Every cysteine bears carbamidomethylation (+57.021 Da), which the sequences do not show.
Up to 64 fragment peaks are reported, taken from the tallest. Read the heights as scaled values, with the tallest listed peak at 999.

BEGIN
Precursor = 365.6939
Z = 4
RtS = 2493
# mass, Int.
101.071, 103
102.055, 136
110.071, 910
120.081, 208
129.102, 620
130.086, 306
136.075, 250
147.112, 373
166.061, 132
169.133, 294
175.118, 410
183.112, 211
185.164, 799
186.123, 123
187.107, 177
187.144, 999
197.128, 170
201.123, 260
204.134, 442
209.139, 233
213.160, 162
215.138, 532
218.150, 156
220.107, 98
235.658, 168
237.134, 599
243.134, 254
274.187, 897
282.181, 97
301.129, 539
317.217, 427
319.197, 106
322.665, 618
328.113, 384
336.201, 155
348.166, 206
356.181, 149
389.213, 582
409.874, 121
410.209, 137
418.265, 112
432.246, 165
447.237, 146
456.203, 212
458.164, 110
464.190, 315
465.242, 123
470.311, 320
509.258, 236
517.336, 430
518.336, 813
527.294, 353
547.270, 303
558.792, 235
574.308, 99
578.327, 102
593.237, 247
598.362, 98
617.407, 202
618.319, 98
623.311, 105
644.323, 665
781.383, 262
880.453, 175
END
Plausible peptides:
1. TLEVHVHPDDLGK (prob. 0.99)
Mods: none
Precursor error: -0.1 ppm
Matched intensity: 44%
Cleavages seen: 11 of 12
Measured neutral mass: 1458.746 Da
Order not shown by the fragments: T1-L2
Ion assignments:
ion	m/z
imm. E	102.055
imm. H	110.071
y1-H2O	129.102
y1-NH3	130.086
y1	147.112
y2-H2O	186.123
y2-NH3	187.107
a2	187.144
b2-H2O	197.128
y2	204.134
b2	215.138
y3	317.217
y6++	322.665
internal-PDD	328.113
internal-VHV	336.201
y4	432.246
internal-EVHV	465.242
y9++	509.258
y5	547.270
y10++	558.792
y11++	623.311
y6	644.323
y7	781.383
y8	880.453

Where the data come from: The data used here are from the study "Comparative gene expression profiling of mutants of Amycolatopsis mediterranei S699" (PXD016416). Derived from Amycolatopsis mediterranei S699. Recorded for this sample: material: cells. Proteolysis: trypsin. Acquired on Q Exactive.